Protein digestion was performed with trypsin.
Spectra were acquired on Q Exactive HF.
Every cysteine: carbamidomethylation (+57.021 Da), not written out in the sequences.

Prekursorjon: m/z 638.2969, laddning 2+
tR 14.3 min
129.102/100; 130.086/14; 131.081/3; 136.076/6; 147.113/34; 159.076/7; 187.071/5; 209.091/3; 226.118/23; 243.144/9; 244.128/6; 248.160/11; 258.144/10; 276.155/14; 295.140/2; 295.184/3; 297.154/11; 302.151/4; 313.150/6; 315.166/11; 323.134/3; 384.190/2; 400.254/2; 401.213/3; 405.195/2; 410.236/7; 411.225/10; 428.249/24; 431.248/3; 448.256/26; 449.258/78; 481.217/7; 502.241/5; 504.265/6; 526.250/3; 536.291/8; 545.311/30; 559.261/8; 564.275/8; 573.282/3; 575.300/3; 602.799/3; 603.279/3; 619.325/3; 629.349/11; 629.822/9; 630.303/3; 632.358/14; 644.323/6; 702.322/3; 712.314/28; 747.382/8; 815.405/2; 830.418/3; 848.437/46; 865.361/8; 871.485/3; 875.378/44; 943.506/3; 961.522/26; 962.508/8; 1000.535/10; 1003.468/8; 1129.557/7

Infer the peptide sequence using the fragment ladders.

For the precursor at m/z 638.2969 in charge state 2+, the neutral mass is 1274.579 Da.

y ladder as read from the C-terminus, with water plus a proton (19.018) as the base:
y1 147.113: +128.095 = K
y2 248.160: +101.047 = T
y3 411.225: +163.065 = Y
y4 526.250: +115.025 = D
y? 712.314: +186.064 = a mass that would fit W, or A + D, or E + G
y? 875.378: +163.064 = Y
y? 1003.468: +128.090 = K
Subtracting the last y ion from MH+: 272.12 = an unresolved gap

Series: b; read from: N-terminus; start: a proton (1.007):
b2 159.076: +158.069 = a mass that would fit A + S, or G + T
b4 401.213: +242.137 = a mass that would fit E + L/I, or K + N
b5 564.275: +163.062 = Y
b? 865.361: +301.086 = an unresolved gap
Difference between MH+ less water and the last b ion: 392.21 = an unresolved gap

Given the precursor mass, the b ion at 159.076 and the y ion at 1003.468 break bonds that are 114.05 apart: N

Reading, N- to C-terminus: <158.069>NKY<186.064>DYTK (unresolved stretches are given as masses).

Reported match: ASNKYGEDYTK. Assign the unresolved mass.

The gap of 158.069 is AS, calculated 158.069.
The gap of 186.064 is GE, calculated 186.064.
Whole peptide: calculated 1274.578 Da, measured 1274.579.

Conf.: 99%
Fragment annotation: 129.102 y1-H2O, 130.086 y1-NH3, 131.081 a2, 136.076 imm. Y, 147.113 y1, 159.076 b2, 248.160 y2, 302.151 b6-H2O++, 384.190 b4-NH3, 401.213 b4, 411.225 y3, 502.241 y8++, 526.250 y4, 559.261 y9++, 564.275 b5, 712.314 y6, 865.361 b8, 875.378 y7, 1003.468 y8
Probable second peptide in the scan: ADKITDKVEEK (2+), giving 187.071 b2, 276.155 y2, 315.166 b3, 405.195 y3, 428.249 b4, 504.265 y4, 632.358 y5, 644.323 b6, 747.382 y6, 848.437 y7, 871.485 b8, 961.522 y8, 1000.535 b9